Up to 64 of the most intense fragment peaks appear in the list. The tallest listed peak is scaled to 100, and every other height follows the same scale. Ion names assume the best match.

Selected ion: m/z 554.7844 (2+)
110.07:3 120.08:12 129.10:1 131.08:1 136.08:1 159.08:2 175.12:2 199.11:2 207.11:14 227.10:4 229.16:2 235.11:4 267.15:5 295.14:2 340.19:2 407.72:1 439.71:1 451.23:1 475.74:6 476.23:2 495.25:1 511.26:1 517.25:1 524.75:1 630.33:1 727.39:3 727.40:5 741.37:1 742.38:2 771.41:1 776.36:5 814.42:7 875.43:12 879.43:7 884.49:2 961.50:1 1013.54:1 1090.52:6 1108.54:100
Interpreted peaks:
y_1 +R 175.12
y_4 +NPM 517.25
y_5 +L 630.33
y_6 +P 727.39
y_7 +S 814.42
y_7^2 407.72
y_8 +F 961.50
b_2 +FF 295.14
a_2 267.15
imm(F) 120.08
Best hit: FFSPLNPMR
Confidence: strong, 95%
Lower-ranked matches: none
Chemical formula: C52H77N13O12S
Error: +0.6 ppm
Organism: Homo sapiens
Measured neutral mass: 1107.554 Da
Specificity: one end was not made by the enzyme
Residues the ladder does not order: N6-M8

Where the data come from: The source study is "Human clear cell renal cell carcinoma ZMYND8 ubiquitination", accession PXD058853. In terms of species, the sample is from Homo sapiens. Recorded for this sample: strain: HEK293T; material: cell lysate immunoprecipitate; genotype: overexpression of tagged ZMYND8, ubiquitin and SPOP. The sample was digested using trypsin. Data were collected on LTQ Orbitrap Elite. The peak lists were processed by MaxQuant, which moves fragments of known charge to their 1+ m/z.